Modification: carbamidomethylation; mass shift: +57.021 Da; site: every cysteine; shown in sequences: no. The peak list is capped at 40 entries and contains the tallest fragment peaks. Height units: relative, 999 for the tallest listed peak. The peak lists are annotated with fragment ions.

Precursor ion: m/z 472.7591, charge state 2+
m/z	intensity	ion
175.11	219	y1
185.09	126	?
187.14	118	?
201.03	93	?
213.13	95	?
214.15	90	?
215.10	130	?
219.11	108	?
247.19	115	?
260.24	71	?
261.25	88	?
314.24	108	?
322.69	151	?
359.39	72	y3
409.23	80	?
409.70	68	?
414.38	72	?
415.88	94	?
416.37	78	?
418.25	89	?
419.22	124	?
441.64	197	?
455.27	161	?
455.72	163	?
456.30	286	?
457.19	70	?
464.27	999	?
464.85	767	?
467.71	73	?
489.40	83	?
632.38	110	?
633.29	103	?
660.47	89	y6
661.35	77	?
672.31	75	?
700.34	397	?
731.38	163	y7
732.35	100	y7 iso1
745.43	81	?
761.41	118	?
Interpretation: AAAATAEALR
Probability correct: 50%
Next best: IASPSAAATR - 15%; LVAENDKR - 5%
Observed mass: 943.504 Da

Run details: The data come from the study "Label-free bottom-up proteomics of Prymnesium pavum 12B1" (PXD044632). The origin of the sample is Prymnesium parvum. Lyophilized cells lysed in urea/SDS buffer, sonicated, reduced (DTT), alkylated (IAA), trypsin digested; nanoLC C18 (150 mm) 183-min gradient, Orbitrap Fusion positive mode, data-dependent HCD with ion-trap MS2. Recorded for this sample: strain: 12B1; material: lyophilized cell pellet; extract: tryptic peptides (urea/SDS lysate). Enzyme used for proteolysis: trypsin. MS/MS on Orbitrap Fusion, fragmentation by CID. MS2 resolution: low (0.5 m/z tolerance).